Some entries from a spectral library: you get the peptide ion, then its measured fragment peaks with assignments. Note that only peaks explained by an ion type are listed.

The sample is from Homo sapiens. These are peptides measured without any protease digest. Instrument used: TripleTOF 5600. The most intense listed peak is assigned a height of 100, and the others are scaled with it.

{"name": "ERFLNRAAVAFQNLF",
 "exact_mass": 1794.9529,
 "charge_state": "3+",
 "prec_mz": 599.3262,
 "masses": [120.081, 166.082, 269.116, 564.819, 759.417, 799.421, 806.953, 816.441, 941.507, 1029.604, 1057.595, 1111.587, 1128.612, 1247.707, 1257.666, 1275.710, 1375.770, 1385.734, 1403.760, 1489.800, 1493.780, 1499.799, 1517.793, 1602.881, 1630.868],
 "heights": [15, 4, 4, 29, 36, 3, 4, 7, 3, 4, 5, 5, 15, 12, 5, 27, 4, 6, 35, 23, 4, 4, 100, 17, 29],
 "ann": ["imm. F", "y_1", "b_2-NH3", "b_10(2+)", "b_13(2+)", "b_6-NH3", "b_14-H2O(2+)", "b_6", "b_8-NH3", "a_9", "b_9", "b_10-NH3", "b_10", "a_11", "b_11-H2O", "b_11", "a_12", "b_12-H2O", "b_12", "a_13", "y_13-NH3", "b_13-H2O", "b_13", "a_14", "b_14"]}
Confidence: 0.99

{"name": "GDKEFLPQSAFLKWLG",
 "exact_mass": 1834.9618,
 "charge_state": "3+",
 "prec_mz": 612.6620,
 "masses": [120.078, 283.137, 412.182, 503.296, 575.327, 577.265, 616.372, 644.346, 662.342, 672.336, 690.340, 759.421, 763.448, 834.470, 915.446, 921.522, 1002.526, 1146.633, 1333.717, 1461.813, 1647.851],
 "heights": [49, 21, 19, 32, 23, 33, 24, 18, 20, 24, 100, 35, 36, 18, 31, 59, 21, 27, 16, 19, 47],
 "ann": ["imm. F", "b_3-H2O", "b_4-H2O", "y_4", "internal FLKW", "b_5", "y_5", "internal PQSAFL", "a_6", "b_6-H2O", "b_6", "y_13-H2O(2+)", "y_6", "y_7", "b_8", "y_8", "b_9", "y_10", "b_12", "b_13", "b_14"]}
Confidence: 0.99